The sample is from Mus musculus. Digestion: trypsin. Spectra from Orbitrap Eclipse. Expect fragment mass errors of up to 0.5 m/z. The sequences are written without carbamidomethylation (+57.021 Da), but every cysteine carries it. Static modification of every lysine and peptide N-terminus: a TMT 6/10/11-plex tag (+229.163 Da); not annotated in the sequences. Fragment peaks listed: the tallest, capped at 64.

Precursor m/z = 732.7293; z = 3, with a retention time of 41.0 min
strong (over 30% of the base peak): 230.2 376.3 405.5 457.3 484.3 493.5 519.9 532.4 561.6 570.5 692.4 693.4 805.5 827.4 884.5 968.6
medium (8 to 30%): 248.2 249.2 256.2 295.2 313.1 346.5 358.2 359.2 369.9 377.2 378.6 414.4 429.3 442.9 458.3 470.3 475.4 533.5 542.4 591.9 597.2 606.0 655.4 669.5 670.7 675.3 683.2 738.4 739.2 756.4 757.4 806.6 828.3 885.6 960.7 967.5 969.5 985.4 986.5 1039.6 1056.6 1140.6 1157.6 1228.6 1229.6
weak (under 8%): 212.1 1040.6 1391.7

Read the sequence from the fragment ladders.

Precursor m/z = 732.7293, charge = 3+, neutral mass = 2195.166 Da.

For the y series, read from the C-terminus and start from water plus a proton (19.018):
y1 376.3: +357.3 = K(+229.16)
y2 475.4: +99.1 = V
y3 532.4: +57.0 = G
y4 692.4: +160.0 = C(+57.02)
y5 805.5: +113.1 = L/I
y6 968.6: +163.1 = Y
y7 1039.6: +71.0 = A
y8 1140.6: +101.0 = T
Beyond the last y ion, up to the whole peptide (MH+): 1055.6 = a gap of unknown composition

Reading the b ions from the N-terminus, with a proton (1.007) as the start:
b2 457.3: +456.3 = a gap, perhaps A + R, or L/I + N, or Q + V, after taking off the terminal +229.16
b4 669.5: +212.2 = a gap, perhaps D + P, or L/I + V
b5 756.4: +86.9 = S
b6 827.4: +71.0 = A
b7 884.5: +57.1 = G
b8 985.4: +100.9 = T
b9 1056.6: +71.2 = A
b10 1157.6: +101.0 = T
b11 1228.6: +71.0 = A
b12 1391.7: +163.1 = Y

That gives (456.3 Da)(212.2 Da)SAGTATAYLCGVK; these steps do not settle the rest. L = Leu or Ile.

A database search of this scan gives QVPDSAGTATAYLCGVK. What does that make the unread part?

[+229.1629]-QV accounts for the 456.3 gap (calc. 456.290).
PD accounts for the 212.2 gap (calc. 212.080).
The peptide's calculated mass is 2195.166 Da.

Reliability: 99%
Assignments: y1+ (376.3), y2+ (475.4), y3+ (532.4), y4+ (692.4), y5+ (805.5), y6+ (968.6), y7+ (1039.6), y8+ (1140.6), b2+ (457.3), b4+ (669.5), b5+ (756.4), b6+ (827.4), b6++ (414.4), b7+ (884.5), b7++ (442.9), b8+ (985.4), b8++ (493.5), b9+ (1056.6), b10+ (1157.6), b11+ (1228.6), b12+ (1391.7), b5-H2O+ (738.4), b8-H2O+ (967.5), b8-H2O++ (484.3), b9-H2O++ (519.9), a2+ (429.3), b1+ or y1-H2O+ (358.2), b10-H2O++ or y8++ (570.5), y1+ M+1 (377.2), y3+ M+1 (533.5), y4+ M+1 (693.4), b5+ M+1 (757.4), y5+ M+1 (806.6), b6+ M+1 (828.3), y6+ M+1 (969.5), b8+ M+1 (986.5), y7+ M+1 (1040.6), b11+ M+1 (1229.6)